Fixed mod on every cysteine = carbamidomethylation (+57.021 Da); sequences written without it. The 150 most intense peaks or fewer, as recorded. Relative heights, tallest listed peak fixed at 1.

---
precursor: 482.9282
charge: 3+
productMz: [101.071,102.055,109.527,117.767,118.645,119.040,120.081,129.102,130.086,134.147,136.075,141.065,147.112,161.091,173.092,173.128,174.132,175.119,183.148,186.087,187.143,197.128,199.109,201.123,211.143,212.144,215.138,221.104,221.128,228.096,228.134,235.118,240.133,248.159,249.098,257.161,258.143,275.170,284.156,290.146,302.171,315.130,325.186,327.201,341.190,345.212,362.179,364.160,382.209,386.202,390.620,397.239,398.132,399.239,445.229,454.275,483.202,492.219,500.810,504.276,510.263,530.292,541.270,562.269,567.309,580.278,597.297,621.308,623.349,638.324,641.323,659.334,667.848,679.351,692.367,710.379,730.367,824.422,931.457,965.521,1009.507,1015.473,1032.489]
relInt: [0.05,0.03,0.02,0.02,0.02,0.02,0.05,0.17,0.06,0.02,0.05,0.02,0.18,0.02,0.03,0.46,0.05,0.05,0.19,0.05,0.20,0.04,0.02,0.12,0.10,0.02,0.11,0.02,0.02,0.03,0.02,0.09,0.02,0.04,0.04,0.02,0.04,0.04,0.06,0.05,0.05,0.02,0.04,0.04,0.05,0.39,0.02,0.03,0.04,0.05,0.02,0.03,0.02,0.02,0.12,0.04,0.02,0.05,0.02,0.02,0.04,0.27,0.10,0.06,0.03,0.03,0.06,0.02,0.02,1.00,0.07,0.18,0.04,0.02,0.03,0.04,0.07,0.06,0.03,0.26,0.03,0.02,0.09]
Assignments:
* 101.07 = imm. Q
* 102.06 = imm. E
* 129.10 = y1-H2O
* 130.09 = y1-NH3
* 147.11 = y1
* 183.15 = a2
* 211.14 = b2
* 212.14 = b2 13C
* 257.16 = y2-H2O
* 258.14 = y2-NH3
* 275.17 = y2
* 325.19 = int. PLN
* 364.16 = int. PHE
* 382.21 = int. PLNG
* 386.20 = y3-H2O
* 445.23 = y12+++
* 492.22 = int. PHEQ
* 510.26 = int. PLNGQ
* 541.27 = y4
* 562.27 = y10++
* 597.30 = int. PLNGQS
* 623.35 = b6
* 638.32 = y5
* 692.37 = b7-H2O
* 710.38 = b7
* 824.42 = y7
* 1009.51 = y9
Best hit: IPLNGQSVPHEQK
P(correct): 0.99
Modified residues: none
Matched intensity: 42%
Backbone bonds with an ion: 10 of 12
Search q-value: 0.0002
From protein: Small ribosomal subunit protein uS5 (rpsE, A0A1J7BX65)

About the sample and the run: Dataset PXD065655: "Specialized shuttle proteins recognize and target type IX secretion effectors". Species: Flavobacterium johnsoniae. Sample conditions: strain: CJ1827 (streptomycin-resistant derivative of ATCC 17061); material: cell lysate; medium: Casitone Yeast Extract (CYE); extract: anti-GFP co-immunoprecipitation after DSSO cross-linking. enzyme=trypsin. Measured on Q Exactive Plus. Where isotope peaks gave a fragment's charge, it was converted to its singly charged m/z.